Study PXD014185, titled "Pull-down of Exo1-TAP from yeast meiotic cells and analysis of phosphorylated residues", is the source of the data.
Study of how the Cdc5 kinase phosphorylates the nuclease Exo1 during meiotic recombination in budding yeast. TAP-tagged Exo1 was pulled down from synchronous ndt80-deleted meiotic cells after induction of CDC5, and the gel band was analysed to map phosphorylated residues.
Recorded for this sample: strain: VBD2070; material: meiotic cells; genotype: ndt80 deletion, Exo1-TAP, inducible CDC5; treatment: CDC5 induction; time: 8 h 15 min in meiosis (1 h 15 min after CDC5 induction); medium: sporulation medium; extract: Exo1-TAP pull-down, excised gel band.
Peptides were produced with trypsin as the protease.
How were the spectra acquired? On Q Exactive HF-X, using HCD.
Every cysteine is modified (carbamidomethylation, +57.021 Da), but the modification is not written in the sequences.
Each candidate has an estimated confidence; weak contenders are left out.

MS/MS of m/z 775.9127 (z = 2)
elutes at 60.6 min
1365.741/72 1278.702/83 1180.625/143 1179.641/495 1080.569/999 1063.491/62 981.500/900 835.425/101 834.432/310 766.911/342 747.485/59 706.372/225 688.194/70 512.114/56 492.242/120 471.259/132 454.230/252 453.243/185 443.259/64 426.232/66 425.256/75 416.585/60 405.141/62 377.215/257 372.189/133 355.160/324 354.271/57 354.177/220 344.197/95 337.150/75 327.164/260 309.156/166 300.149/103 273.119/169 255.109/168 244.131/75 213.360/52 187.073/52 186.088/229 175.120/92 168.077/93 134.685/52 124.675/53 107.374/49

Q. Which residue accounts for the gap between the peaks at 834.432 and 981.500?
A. Here the gap is 147.068, a match for phenylalanine (F) with its residue mass of 147.068.

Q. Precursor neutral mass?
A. Result 1549.811 Da; calc: (m/z − 1.00728) × 2.

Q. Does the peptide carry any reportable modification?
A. No modification to report.

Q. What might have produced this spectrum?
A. QGSVVVFQTIDTTR
Probability correct: 99%

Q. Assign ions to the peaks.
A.
168.077 → b2-H2O
175.120 → y1
186.088 → b2
244.131 → internal GSV
255.109 → b3-H2O
273.119 → b3
354.177 → b4-H2O
355.160 → b4-NH3
372.189 → b4
377.215 → y3
443.259 → a5
453.243 → b5-H2O
454.230 → b5-NH3
471.259 → b5
492.242 → y4
706.372 → y6
766.911 → p-H2O²⁺
834.432 → y7
981.500 → y8
1080.569 → y9
1179.641 → y10
1278.702 → y11
1365.741 → y12

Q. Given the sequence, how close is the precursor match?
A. Compared with the calculated m/z (775.9123), the error amounts to +0.5 ppm.

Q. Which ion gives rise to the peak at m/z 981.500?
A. The peak at m/z 981.500 comes from y8, that is, the last 8 residues (FQTIDTTR), charge 1+.

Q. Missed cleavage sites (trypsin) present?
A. Zero.

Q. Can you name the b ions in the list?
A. b2, b3, b4 and b5.